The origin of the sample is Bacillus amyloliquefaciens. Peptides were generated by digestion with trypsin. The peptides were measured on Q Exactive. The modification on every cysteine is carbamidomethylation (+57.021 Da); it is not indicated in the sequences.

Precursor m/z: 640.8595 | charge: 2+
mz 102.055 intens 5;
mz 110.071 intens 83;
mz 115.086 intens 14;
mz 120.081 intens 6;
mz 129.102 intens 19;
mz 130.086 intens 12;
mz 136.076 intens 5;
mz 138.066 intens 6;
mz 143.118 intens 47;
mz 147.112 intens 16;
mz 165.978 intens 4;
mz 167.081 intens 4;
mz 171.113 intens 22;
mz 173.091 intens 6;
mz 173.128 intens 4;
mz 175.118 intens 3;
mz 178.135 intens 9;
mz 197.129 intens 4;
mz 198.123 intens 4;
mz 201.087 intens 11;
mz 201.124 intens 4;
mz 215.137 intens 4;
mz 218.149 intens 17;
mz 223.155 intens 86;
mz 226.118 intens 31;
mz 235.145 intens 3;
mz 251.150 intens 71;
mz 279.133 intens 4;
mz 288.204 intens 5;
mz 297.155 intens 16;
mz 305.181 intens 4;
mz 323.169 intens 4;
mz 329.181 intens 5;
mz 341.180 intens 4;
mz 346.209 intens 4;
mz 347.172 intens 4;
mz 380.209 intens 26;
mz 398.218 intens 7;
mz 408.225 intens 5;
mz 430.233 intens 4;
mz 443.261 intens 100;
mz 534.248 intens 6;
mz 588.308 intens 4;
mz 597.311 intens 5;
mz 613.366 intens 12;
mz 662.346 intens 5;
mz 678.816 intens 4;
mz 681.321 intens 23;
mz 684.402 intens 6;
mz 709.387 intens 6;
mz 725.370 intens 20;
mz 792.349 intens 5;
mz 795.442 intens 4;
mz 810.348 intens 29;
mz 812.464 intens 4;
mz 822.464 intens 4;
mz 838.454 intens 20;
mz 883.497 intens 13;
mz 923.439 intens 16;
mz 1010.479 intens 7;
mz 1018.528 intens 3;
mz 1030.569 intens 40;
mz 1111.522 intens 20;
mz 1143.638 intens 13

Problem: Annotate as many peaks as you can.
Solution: 147.112 y1, 218.149 y2, 346.209 y3, 443.261 y4, 613.366 y6, 684.402 y7, 812.464 y8, 883.497 y9, 1030.569 y10, 1143.638 y11, 251.150 b2, 398.218 b3, 597.311 b5, 725.370 b7, 838.454 b8, 129.102 y1-H2O, 130.086 y1-NH3, 201.124 y2-NH3, 329.181 y3-NH3, 380.209 b3-H2O, 223.155 a2, 143.118 internal-GL-CO, 171.113 internal-GL, 198.123 internal-PQ-CO, 226.118 internal-PQ, 297.155 internal-PQA, 347.172 internal-FAQ, 110.071 imm(H), 120.081 imm(F)

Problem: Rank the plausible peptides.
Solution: HLFAQAGLPQAK (99%)

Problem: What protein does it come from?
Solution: D-alanine--D-alanine ligase (ddl, A0A9Q3QJU7), residues 141 to 152.

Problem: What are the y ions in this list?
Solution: y1, y2, y3, y4, y6, y7, y8, y9, y10 and y11.